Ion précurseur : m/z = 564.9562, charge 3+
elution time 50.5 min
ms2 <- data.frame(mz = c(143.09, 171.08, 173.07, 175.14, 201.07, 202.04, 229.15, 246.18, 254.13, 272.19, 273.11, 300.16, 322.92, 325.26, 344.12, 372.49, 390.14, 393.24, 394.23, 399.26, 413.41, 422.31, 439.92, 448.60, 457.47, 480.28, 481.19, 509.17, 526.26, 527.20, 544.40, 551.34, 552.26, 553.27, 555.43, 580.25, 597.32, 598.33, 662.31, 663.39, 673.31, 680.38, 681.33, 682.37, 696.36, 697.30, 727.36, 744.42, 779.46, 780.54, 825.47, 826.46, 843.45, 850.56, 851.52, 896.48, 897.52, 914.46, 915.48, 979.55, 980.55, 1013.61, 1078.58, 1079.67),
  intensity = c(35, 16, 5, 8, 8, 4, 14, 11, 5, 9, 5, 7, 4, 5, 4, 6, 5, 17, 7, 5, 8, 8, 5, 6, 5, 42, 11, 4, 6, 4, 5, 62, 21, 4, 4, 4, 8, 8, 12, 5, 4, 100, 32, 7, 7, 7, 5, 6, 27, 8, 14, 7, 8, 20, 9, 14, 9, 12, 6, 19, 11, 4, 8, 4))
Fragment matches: a_2 143.09 | b_2 171.08 | y_1 175.14 | y_2-NH3 or b_5(2+) 229.15 | y_2 246.18 | b_3-H2O 254.13 | b_3 272.19 | b_4-H2O 325.26 | y_3 393.24 | b_9-H2O(2+) 413.41 | b_9(2+) 422.31 | y_4 480.28 | y_4 13C 481.19 | b_6-H2O 526.26 | b_6 544.40 | y_5 551.34 | y_5 13C 552.26 | b_7-H2O 597.32 | b_7-NH3 or b_13-H2O(2+) 598.33 | y_6-H2O 662.31 | y_6 680.38 | y_6 13C 681.33 | b_8-H2O 696.36 | y_7 779.46 | y_7 13C 780.54 | b_9-H2O 825.47 | b_9 843.45 | y_8 850.56 | y_8 13C 851.52 | b_10-H2O 896.48 | b_10-H2O 13C 897.52 | b_10 914.46 | b_10 13C 915.48 | y_9 979.55 | y_9 13C 980.55 | b_11 1013.61 | y_10 1078.58 | y_10 13C 1079.67
Sequence: GLTANSAVEAVEASFAR
Probability correct: 99%
PTMs: none; Molecular formula: C72H117N21O26; Organism: Ruminiclostridium cellulolyticum; Neutral mass: 1691.847 Da

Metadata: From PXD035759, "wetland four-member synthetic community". A four-species synthetic wetland community (cellulolytic fermenter, sulfate reducer, hydrogenotrophic and acetoclastic methanogens) was grown on cellulose for 7 days, with or without daily sulfate addition, to study cross-feeding and the response to sulfate intrusion. The sample: organism: Ruminiclostridium cellulolyticum + Desulfovibrio vulgaris + Methanospirillum hungatei + Methanosaeta concilii; strain: H10 + Hildenborough + JF-1 + GP6; material: cells (quad-culture cell pellet); medium: modified VM medium with 10 g/L cellulose. Enzyme used for proteolysis: trypsin. For these measurements the instrument was LTQ Orbitrap Elite and fragmentation was done by HCD. The fragment scans are low resolution (about ±0.5 m/z).